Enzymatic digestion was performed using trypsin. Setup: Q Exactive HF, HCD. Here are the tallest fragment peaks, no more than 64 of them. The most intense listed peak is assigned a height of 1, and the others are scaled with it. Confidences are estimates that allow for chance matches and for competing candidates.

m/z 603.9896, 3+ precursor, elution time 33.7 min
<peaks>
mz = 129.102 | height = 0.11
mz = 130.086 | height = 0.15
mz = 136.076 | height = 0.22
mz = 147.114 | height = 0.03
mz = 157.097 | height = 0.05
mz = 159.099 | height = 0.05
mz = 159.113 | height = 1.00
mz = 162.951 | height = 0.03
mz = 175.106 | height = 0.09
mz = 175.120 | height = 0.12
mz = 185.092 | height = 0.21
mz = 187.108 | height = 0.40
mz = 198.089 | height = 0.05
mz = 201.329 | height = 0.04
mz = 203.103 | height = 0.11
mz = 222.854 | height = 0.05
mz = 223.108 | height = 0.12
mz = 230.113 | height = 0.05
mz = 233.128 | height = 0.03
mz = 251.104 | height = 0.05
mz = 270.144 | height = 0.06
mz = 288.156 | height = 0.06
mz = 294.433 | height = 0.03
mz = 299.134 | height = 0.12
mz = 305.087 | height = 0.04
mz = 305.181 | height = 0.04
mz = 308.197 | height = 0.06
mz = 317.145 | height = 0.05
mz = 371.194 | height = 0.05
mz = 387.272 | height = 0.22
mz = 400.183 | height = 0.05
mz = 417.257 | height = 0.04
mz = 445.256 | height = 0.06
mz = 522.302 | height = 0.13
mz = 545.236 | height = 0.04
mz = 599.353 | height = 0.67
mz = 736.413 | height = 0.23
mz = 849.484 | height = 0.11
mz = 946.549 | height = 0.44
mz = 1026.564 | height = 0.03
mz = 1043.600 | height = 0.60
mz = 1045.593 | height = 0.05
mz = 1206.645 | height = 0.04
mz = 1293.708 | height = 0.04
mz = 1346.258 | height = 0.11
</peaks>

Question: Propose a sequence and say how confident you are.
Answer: SVTTQSYPPLHPDLVR (confidence 0.99)

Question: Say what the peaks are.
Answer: [(159.113, "a2"), (599.353, "y5"), (1043.600, "y9"), (946.549, "y8"), (187.108, "b2"), (736.413, "y6"), (387.272, "y3"), (136.076, "immonium Y"), (185.092, "int TT-H2O"), (522.302, "y9^2+"), (299.134, "int TQS-H2O"), (175.120, "y1"), (223.108, "int SY-CO"), (203.103, "int TT"), (175.106, "int TT-CO"), (308.197, "int PPL"), (270.144, "b3-H2O"), (445.256, "int PPLH"), (288.156, "b3"), (230.113, "int TQ"), (371.194, "b4-H2O"), (251.104, "int SY"), (317.145, "int TQS"), (1293.708, "y11")]

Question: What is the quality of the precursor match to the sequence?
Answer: Since the calculated m/z is 603.9880, the error works out to +2.7 ppm.

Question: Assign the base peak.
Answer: The peak at m/z 159.113 belongs to a2, i.e. the first 2 residues (SV), charge 1+, minus CO.

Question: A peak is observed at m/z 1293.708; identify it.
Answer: The peak at m/z 1293.708 comes from y11, that is, the last 11 residues (SYPPLHPDLVR), charge 1+.